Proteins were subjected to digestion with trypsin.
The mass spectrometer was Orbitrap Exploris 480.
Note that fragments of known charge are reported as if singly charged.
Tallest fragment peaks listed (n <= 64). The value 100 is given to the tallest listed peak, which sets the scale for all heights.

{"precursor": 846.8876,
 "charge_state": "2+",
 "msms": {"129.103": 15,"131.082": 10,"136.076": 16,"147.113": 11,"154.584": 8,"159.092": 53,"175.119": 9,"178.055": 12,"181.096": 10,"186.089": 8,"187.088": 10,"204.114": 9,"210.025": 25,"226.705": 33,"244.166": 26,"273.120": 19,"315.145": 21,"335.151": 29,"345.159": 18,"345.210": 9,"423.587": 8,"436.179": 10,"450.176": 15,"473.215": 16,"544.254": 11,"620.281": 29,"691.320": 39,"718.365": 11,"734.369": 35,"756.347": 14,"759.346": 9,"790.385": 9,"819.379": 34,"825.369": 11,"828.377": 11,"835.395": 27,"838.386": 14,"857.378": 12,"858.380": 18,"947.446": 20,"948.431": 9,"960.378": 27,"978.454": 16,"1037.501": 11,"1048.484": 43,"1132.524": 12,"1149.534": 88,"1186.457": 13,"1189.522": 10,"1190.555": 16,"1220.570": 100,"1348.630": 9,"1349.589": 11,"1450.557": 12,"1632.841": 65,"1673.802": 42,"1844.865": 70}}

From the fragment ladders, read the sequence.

The neutral mass of the precursor (m/z 846.8876, 2+) is 1691.761 Da.

Stepping through the y ions from the C-terminus, beginning from water plus a proton (19.018):
y1 175.119: +156.101 = R
y2 335.151: +160.032 = C(+57.02)
y3 450.176: +115.025 = D
y5 620.281: +170.105 = a gap, perhaps A + V, or G + L/I
y6 691.320: +71.039 = A
y7 819.379: +128.059 = Q
y8 947.446: +128.067 = Q
y9 1048.484: +101.038 = T
y10 1149.534: +101.050 = T
y11 1220.570: +71.036 = A
y12 1348.630: +128.060 = Q
MH+ exceeds the last y ion by 344.14, corresponding to a gap of unknown composition

Stepping through the b ions from the N-terminus, beginning from a proton (1.007):
b? 345.159: +344.152 = a gap of unknown composition
b? 473.215: +128.056 = Q
b? 544.254: +71.039 = A

Putting the steps together: {344.152}QATTQQA{170.105}DC(+57.02)R. This is not a full sequence.

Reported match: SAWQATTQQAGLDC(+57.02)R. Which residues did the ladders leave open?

SAW weighs 344.148, for the gap of 344.152.
GL weighs 170.106, for the gap of 170.105.
Its calculated mass is 1691.769 Da, and the precursor gives 1691.761.

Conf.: 99%
Assigned peaks: 175.119 (y1); 335.151 (y2); 450.176 (y3); 620.281 (y5); 691.320 (y6); 819.379 (y7); 947.446 (y8); 1048.484 (y9); 1149.534 (y10); 1220.570 (y11); 1348.630 (y12); 345.159 (b3); 473.215 (b4); 544.254 (b5); 759.346 (y13-NH3²⁺); 857.378 (b8-NH3); 131.082 (a2); 838.386 (precursor-NH3²⁺); 315.145 (int(WQ)); 159.092 (W immonium)